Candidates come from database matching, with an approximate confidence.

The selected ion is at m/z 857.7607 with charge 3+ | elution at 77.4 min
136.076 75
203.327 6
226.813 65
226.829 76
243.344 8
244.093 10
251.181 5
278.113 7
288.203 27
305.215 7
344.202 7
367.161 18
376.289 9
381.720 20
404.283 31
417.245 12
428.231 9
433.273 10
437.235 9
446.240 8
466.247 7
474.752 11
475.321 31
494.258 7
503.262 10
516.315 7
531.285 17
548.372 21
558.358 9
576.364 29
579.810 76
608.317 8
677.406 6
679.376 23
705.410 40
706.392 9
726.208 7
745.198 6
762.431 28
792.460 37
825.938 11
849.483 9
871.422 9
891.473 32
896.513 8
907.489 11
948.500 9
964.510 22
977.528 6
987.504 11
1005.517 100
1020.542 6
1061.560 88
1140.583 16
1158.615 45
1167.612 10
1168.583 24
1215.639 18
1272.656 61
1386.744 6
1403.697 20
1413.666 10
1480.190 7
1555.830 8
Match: (tmtpro)-VATEGEGGYMGGPPGDLYVEIR (0.99)
Mods: a TMTpro tag on the N-terminus
Molecular formula: C107[13C]7H176N26[15N]2O37S
Precursor error: -1.7 ppm
From protein: Chaperone protein DnaJ (dnaJ, Q6MNG0)
Protein's organism: Bdellovibrio bacteriovorus
Peak assignments:
136.076 → imm Y
244.093 → internal-GEG
278.113 → internal-GGY
288.203 → y2+
305.215 → intact tag
367.161 → internal-PPGD
376.289 → a1+
404.283 → b1+
417.245 → y3+
475.321 → b2+
516.315 → y4+
531.285 → y9++
548.372 → a3+
558.358 → b3-H2O+
576.364 → b3+
579.810 → y10++
608.317 → y11++
679.376 → y5+
705.410 → b4+
762.431 → b5+
792.460 → y6+
891.473 → b6+
907.489 → y7+
948.500 → b7+
964.510 → y8+
977.528 → a8+
987.504 → b8-H2O+
1005.517 → b8+
1061.560 → y9+
1140.583 → a9+
1158.615 → y10+
1168.583 → b9+
1215.639 → y11+
1272.656 → y12+
1403.697 → y13+
1413.666 → b12+

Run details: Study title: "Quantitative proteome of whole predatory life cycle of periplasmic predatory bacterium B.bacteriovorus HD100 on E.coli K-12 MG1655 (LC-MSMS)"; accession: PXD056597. Sampled organism(s): Bdellovibrio bacteriovorus HD100. The sample: strain: HD100 and K-12 MG1655; material: cell pellet; genotype: wild type; medium: Ca/HEPES buffer. Proteins were subjected to digestion with trypsin. Instrument: Orbitrap Fusion Lumos.